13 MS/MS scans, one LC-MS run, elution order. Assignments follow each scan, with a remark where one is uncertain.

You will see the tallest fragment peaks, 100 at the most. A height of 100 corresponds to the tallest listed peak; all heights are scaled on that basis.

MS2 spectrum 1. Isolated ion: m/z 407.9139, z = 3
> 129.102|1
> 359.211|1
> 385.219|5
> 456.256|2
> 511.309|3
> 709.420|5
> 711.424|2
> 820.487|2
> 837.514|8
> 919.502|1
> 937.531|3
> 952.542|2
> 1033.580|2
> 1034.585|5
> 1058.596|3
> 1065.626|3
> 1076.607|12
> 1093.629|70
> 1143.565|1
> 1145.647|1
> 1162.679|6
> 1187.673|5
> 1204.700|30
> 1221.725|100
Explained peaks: [(511.309, "y4"), (837.514, "y7"), (952.542, "y8"), (1065.626, "y9"), (385.219, "b3"), (456.256, "b4"), (711.424, "b6"), (129.102, "y1-H2O"), (820.487, "y7-NH3"), (1058.596, "b9-NH3"), (1221.725, "prec")]
Proposed sequence: RLDAVRHARK (confidence 90%)
Elemental formula: C51H92N22O13 | Theoretical neutral mass: 1220.7214 Da | Intensity explained: 48% | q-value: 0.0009 | Taxon: Homo sapiens | Precursor neutral mass: 1220.720 Da

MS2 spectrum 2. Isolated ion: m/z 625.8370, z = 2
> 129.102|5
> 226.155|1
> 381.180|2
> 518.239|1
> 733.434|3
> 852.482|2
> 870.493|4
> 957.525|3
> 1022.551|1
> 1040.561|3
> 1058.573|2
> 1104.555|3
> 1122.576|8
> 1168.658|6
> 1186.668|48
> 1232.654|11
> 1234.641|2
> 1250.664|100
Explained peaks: [(381.180, "y3"), (518.239, "y4"), (733.434, "b6"), (870.493, "b7"), (957.525, "b8"), (1104.555, "b9"), (129.102, "y1-H2O"), (852.482, "b7-H2O"), (1040.561, "b9-CH4SO"), (1250.664, "prec")]
Proposed sequence: RLFTSKHSM(+15.99)K (confidence 90%)
Elemental formula: C54H91N17O15S | Theoretical neutral mass: 1249.6601 Da | Intensity explained: 61% | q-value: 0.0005 | Taxon: Homo sapiens | Precursor neutral mass: 1249.659 Da

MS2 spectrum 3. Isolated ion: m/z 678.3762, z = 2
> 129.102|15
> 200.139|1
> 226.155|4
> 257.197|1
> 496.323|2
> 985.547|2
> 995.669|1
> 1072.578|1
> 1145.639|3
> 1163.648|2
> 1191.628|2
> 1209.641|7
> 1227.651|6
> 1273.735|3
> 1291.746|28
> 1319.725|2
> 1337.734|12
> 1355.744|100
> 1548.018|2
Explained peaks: [(985.547, "b8"), (1072.578, "b9"), (1209.641, "b10"), (129.102, "y1-H2O"), (1145.639, "b10-CH4SO"), (1191.628, "b10-H2O"), (1355.744, "prec")]
Proposed sequence: RTLM(+15.99)PEKLSHK (confidence 90%)
Elemental formula: C58H102N18O17S | Theoretical neutral mass: 1354.7391 Da | Intensity explained: 67% | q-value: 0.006 | Taxon: Homo sapiens | Precursor neutral mass: 1354.738 Da

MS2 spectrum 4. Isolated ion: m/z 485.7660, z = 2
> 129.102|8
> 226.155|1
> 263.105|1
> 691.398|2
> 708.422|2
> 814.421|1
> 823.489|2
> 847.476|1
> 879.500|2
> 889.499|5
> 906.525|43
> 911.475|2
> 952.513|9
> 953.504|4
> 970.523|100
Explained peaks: [(263.105, "y2"), (814.421, "y7"), (708.422, "b6"), (691.398, "b6-NH3"), (970.523, "prec")]
Proposed sequence: RPQLGRPM(+15.99) (confidence 90%)
Elemental formula: C40H71N15O11S | Theoretical neutral mass: 969.5178 Da | Intensity explained: 58% | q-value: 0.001 | Taxon: Homo sapiens | Precursor neutral mass: 969.517 Da

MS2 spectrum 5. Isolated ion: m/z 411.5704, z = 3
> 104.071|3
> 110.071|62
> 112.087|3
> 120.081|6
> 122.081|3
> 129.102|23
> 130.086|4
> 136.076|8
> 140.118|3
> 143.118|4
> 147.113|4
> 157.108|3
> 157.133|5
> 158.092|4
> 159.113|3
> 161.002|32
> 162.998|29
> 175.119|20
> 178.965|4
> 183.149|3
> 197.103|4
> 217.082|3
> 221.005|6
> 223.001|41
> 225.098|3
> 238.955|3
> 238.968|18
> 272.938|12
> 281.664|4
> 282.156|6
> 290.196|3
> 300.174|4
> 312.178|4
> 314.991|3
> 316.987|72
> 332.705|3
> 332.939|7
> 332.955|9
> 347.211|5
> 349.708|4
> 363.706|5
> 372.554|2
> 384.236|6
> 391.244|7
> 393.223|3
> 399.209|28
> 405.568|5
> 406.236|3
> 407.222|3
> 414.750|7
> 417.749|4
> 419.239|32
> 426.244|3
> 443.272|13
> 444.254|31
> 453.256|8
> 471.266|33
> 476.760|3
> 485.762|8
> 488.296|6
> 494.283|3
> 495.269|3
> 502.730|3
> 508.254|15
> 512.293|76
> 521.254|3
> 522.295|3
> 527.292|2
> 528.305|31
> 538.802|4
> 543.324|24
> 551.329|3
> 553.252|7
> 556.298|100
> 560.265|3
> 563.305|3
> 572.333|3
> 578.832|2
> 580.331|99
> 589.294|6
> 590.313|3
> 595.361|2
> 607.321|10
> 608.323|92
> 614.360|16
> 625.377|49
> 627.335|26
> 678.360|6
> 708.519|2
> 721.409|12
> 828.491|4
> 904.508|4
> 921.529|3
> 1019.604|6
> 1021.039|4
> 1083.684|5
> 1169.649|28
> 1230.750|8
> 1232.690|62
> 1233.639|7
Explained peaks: [(175.119, "y1"), (312.178, "y2"), (399.209, "y3"), (512.293, "y4"), (625.377, "y5"), (538.802, "y9^2"), (384.236, "b3"), (471.266, "b4"), (608.323, "b5"), (721.409, "b6"), (417.749, "b7^2"), (921.529, "b8"), (157.108, "y1-H2O"), (158.092, "y1-NH3"), (494.283, "y4-H2O"), (495.269, "y4-NH3"), (453.256, "b4-H2O"), (590.313, "b5-H2O"), (443.272, "a4"), (580.331, "a5"), (405.568, "prec-H2O^3"), (1232.690, "prec"), (110.071, "imm H"), (112.087, "imm R-NH3")]
Proposed sequence: RLNSHLLSHR (confidence 99%)
Elemental formula: C52H89N21O14 | Theoretical neutral mass: 1231.6898 Da | Intensity explained: 43% | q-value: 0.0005 | Taxon: Homo sapiens | Precursor neutral mass: 1231.689 Da

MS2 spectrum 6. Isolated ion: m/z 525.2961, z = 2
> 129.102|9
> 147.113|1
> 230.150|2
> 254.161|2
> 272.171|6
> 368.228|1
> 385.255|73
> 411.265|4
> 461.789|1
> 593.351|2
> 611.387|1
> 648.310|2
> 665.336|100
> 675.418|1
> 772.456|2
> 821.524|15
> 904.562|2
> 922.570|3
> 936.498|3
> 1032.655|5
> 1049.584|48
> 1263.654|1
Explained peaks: [(385.255, "y3"), (665.336, "b7"), (368.228, "y3-NH3"), (648.310, "b7-NH3"), (1049.584, "prec"), (254.161, "internal-PR")]
Proposed sequence: APRAGPDPRL (confidence 60%); none of these (confidence 40%)
Precursor neutral mass: 1048.578 Da

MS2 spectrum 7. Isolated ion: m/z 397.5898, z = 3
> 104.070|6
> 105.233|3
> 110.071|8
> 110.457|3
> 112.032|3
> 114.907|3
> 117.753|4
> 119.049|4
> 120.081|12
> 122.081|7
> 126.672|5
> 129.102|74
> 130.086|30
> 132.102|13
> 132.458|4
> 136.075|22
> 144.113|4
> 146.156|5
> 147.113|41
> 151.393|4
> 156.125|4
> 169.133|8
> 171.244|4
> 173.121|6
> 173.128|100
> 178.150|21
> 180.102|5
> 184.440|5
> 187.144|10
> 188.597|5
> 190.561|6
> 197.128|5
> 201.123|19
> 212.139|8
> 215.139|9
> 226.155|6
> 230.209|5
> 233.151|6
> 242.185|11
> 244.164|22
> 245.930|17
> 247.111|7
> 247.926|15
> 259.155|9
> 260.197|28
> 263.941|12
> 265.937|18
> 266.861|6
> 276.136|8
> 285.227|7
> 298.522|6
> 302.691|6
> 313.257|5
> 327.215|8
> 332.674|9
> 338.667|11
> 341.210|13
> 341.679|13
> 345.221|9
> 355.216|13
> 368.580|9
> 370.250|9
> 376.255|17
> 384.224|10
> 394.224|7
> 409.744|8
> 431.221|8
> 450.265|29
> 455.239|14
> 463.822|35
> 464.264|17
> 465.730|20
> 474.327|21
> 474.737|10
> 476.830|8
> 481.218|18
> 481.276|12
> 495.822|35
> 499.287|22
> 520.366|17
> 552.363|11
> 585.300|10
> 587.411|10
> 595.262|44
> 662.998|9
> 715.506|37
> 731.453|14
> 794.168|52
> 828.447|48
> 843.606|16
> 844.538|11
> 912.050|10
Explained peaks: [(147.113, "y1"), (260.197, "y2"), (187.144, "y3^2"), (474.327, "y4"), (587.411, "y5"), (715.506, "y6"), (843.606, "y7"), (495.822, "y8^2"), (552.363, "y9^2"), (368.580, "y9^3"), (201.123, "b2"), (409.744, "b7^2"), (129.102, "y1-H2O"), (130.086, "y1-NH3"), (242.185, "y2-H2O"), (463.822, "y8-CH4SO^2"), (520.366, "y9-CH4SO^2"), (173.128, "a2"), (376.255, "prec-CH4SO^3")]
Proposed sequence: SLM(+15.99)KKITLLK (confidence 99%)
Elemental formula: C54H103N13O14S | Theoretical neutral mass: 1189.7468 Da | Intensity explained: 40% | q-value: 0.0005 | Taxon: Homo sapiens | Precursor neutral mass: 1189.748 Da

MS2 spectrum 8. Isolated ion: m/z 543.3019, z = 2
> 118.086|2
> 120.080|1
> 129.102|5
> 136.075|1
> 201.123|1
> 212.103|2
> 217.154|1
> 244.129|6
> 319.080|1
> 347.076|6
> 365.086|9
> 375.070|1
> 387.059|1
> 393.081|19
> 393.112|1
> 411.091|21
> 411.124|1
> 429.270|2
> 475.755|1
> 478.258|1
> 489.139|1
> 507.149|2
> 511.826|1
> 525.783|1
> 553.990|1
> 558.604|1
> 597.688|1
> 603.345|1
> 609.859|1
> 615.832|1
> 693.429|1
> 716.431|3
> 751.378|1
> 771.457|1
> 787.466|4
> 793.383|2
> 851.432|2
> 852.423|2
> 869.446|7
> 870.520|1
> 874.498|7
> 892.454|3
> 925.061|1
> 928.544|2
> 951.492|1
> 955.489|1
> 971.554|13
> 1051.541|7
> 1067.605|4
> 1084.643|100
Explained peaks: [(118.086, "y1"), (217.154, "y2"), (603.345, "y5"), (716.431, "y6"), (787.466, "y7"), (874.498, "y8"), (971.554, "y9"), (212.103, "b2"), (869.446, "b8"), (751.378, "b7-NH3"), (851.432, "b8-H2O"), (852.423, "b8-NH3"), (951.492, "b9-NH3"), (475.755, "b9-H2O^2")]
Proposed sequence: NPSALRETVV (confidence 99%)
Elemental formula: C46H80N14O16 | Theoretical neutral mass: 1084.5877 Da | Intensity explained: 18% | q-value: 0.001 | Taxon: Homo sapiens | Precursor neutral mass: 1084.589 Da

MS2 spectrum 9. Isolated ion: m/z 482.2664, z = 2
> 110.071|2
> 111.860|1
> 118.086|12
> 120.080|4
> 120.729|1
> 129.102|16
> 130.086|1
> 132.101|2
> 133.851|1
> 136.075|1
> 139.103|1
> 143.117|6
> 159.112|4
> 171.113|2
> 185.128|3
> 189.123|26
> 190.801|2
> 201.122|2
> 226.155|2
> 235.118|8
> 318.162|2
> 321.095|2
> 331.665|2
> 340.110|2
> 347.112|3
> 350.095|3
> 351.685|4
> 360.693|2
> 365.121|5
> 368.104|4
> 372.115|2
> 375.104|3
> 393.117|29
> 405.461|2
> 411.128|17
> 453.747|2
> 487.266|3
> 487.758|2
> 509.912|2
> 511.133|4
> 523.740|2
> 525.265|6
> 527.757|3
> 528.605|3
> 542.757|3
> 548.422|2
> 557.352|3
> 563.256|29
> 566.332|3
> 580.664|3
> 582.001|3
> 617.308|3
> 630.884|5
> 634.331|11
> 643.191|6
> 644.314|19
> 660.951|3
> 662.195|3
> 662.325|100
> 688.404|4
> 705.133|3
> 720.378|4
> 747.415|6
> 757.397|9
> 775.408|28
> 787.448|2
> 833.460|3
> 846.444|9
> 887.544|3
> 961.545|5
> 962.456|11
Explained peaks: [(118.086, "y1"), (189.123, "y2"), (235.118, "b2"), (563.256, "b5"), (662.325, "b6"), (331.665, "b6^2"), (775.408, "b7"), (846.444, "b8"), (171.113, "y2-H2O"), (644.314, "b6-H2O"), (757.397, "b7-H2O"), (634.331, "a6"), (747.415, "a7"), (185.128, "internal-IA"), (525.265, "internal-PVDNV"), (110.071, "imm H")]
Proposed sequence: HPVDNVIAV (confidence 98%)
Elemental formula: C43H70N12O13 | Theoretical neutral mass: 962.5185 Da | Intensity explained: 56% | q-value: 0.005 | Taxon: Homo sapiens | Precursor neutral mass: 962.518 Da

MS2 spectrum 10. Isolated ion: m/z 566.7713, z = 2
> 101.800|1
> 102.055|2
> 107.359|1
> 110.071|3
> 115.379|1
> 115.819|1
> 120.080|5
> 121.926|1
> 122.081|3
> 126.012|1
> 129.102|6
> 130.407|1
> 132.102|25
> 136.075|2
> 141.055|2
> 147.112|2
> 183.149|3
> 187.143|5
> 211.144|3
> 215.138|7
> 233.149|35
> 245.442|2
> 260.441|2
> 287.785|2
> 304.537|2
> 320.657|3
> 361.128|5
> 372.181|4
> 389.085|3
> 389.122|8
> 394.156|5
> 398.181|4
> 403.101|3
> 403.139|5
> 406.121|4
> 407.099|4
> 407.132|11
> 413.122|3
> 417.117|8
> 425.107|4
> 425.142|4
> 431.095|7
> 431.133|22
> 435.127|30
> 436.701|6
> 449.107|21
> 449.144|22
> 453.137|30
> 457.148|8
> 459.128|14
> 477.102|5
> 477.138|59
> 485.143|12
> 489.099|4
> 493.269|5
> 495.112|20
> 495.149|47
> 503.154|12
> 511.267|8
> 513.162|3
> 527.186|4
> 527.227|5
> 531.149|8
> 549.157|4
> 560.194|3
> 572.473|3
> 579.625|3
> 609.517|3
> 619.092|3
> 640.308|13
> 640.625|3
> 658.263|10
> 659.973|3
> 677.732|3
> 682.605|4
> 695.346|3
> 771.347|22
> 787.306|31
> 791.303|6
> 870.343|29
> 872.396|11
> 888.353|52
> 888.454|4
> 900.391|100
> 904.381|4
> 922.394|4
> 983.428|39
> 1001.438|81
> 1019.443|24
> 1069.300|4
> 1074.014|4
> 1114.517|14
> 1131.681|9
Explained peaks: [(132.102, "y1"), (233.149, "y2"), (922.394, "y7"), (1019.443, "y8"), (211.144, "b2"), (511.267, "b4"), (640.308, "b5"), (320.657, "b5^2"), (771.347, "b6"), (900.391, "b7"), (1001.438, "b8"), (215.138, "y2-H2O"), (904.381, "y7-H2O"), (983.428, "b8-H2O"), (183.149, "a2"), (872.396, "a7"), (398.181, "internal-PYH"), (527.227, "internal-PYHE"), (658.263, "internal-PYHEM"), (787.306, "internal-PYHEME"), (102.055, "imm E"), (110.071, "imm H"), (136.075, "imm Y")]
Proposed sequence: LPYHEMETL (confidence 99%)
Elemental formula: C51H77N11O16S | Theoretical neutral mass: 1131.5270 Da | Intensity explained: 42% | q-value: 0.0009 | Taxon: Homo sapiens | Precursor neutral mass: 1131.528 Da

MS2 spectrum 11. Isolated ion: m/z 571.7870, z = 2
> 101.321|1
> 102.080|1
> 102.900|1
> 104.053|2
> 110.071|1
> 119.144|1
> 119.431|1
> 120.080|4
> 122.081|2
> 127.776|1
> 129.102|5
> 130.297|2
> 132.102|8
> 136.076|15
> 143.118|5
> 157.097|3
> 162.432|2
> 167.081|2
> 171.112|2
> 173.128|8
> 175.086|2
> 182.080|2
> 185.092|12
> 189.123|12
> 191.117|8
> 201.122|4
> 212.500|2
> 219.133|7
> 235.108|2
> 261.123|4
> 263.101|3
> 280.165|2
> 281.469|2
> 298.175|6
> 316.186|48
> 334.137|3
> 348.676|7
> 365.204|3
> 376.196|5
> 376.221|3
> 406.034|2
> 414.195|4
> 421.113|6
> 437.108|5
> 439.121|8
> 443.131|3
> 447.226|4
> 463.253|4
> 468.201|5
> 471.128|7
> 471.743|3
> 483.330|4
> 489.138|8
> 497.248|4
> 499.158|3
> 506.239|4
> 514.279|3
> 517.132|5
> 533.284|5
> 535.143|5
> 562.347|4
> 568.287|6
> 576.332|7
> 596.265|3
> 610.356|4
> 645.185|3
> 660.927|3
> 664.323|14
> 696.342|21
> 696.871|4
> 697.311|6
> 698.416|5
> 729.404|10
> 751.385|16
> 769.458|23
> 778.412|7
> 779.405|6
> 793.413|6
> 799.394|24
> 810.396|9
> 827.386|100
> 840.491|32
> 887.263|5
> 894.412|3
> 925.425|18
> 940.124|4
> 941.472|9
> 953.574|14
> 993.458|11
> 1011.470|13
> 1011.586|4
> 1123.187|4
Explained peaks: [(132.102, "y1"), (219.133, "y2"), (316.186, "y3"), (447.226, "y4"), (261.123, "b2"), (497.248, "b4"), (568.287, "b5"), (696.342, "b6"), (348.676, "b6^2"), (827.386, "b7"), (414.195, "b7^2"), (1011.470, "b9"), (506.239, "b9^2"), (201.122, "y2-H2O"), (298.175, "y3-H2O"), (993.458, "b9-H2O"), (799.394, "a7"), (468.201, "internal-HAQM"), (533.284, "internal-PVHAQ"), (664.323, "internal-PVHAQM"), (104.053, "imm M"), (110.071, "imm H"), (136.076, "imm Y")]
Proposed sequence: YPVHAQMPSL (confidence 99%)
Elemental formula: C52H79N13O14S | Theoretical neutral mass: 1141.5590 Da | Intensity explained: 46% | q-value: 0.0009 | Taxon: Homo sapiens | Precursor neutral mass: 1141.559 Da

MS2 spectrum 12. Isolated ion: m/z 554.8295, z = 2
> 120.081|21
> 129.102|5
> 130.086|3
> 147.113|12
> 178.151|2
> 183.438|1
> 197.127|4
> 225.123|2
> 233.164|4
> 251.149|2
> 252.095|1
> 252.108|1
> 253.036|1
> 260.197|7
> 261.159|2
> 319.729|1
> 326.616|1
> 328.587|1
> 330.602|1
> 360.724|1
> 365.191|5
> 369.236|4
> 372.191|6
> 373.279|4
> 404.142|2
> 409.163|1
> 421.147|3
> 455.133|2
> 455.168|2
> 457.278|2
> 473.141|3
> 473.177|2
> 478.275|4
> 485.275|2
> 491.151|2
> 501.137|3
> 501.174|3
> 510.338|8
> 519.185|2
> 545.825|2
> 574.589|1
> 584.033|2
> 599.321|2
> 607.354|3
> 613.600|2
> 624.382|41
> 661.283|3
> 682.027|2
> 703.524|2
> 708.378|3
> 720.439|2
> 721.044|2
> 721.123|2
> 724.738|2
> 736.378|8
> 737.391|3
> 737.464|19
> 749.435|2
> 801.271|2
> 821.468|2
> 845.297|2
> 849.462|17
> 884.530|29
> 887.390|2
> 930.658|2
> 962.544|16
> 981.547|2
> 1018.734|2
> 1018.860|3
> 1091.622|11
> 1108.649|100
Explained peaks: [(147.113, "y1"), (260.197, "y2"), (373.279, "y3"), (510.338, "y4"), (624.382, "y5"), (737.464, "y6"), (369.236, "y6^2"), (884.530, "y7"), (225.123, "b2"), (372.191, "b3"), (485.275, "b4"), (599.321, "b5"), (736.378, "b6"), (849.462, "b7"), (962.544, "b8"), (129.102, "y1-H2O"), (130.086, "y1-NH3"), (607.354, "y5-NH3"), (720.439, "y6-NH3"), (360.724, "y6-NH3^2"), (197.127, "a2"), (457.278, "a4"), (708.378, "a6"), (821.468, "a7"), (545.825, "prec-H2O^2"), (1108.649, "prec"), (233.164, "internal-LF-CO"), (251.149, "internal-HI"), (252.108, "internal-NH"), (261.159, "internal-LF"), (365.191, "internal-INH"), (478.275, "internal-INHI"), (120.081, "imm F")]
Proposed sequence: (-17.03)-QLFINHILK (confidence 99%)
Elemental formula: C54H85N13O12 | Theoretical neutral mass: 1107.6441 Da | Intensity explained: 81% | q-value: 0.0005 | Taxon: Homo sapiens | Precursor neutral mass: 1107.644 Da

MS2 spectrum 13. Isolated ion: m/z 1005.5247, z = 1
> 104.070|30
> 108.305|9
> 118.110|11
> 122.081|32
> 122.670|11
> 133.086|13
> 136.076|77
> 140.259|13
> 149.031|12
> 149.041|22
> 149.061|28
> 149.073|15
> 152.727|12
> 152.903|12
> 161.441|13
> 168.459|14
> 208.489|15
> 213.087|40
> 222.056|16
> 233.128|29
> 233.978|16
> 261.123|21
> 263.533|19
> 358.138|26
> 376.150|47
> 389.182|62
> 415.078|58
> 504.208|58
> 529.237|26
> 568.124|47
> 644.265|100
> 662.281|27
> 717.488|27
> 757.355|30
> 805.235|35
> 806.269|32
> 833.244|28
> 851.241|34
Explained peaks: [(213.087, "b2"), (376.150, "b3"), (504.208, "b4"), (662.281, "b6"), (644.265, "b6-H2O"), (757.355, "b7-H2O"), (389.182, "internal-PYQ"), (136.076, "imm Y")]
Proposed sequence: DPYQGTIVL (confidence 98%)
Elemental formula: C46H72N10O15 | Theoretical neutral mass: 1004.5179 Da | Intensity explained: 39% | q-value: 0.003 | Taxon: Homo sapiens | Precursor neutral mass: 1004.517 Da

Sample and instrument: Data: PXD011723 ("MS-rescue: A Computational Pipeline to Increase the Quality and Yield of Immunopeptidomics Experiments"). Source organism: Homo sapiens. Digestion enzyme: none used. Run on Orbitrap Fusion Lumos.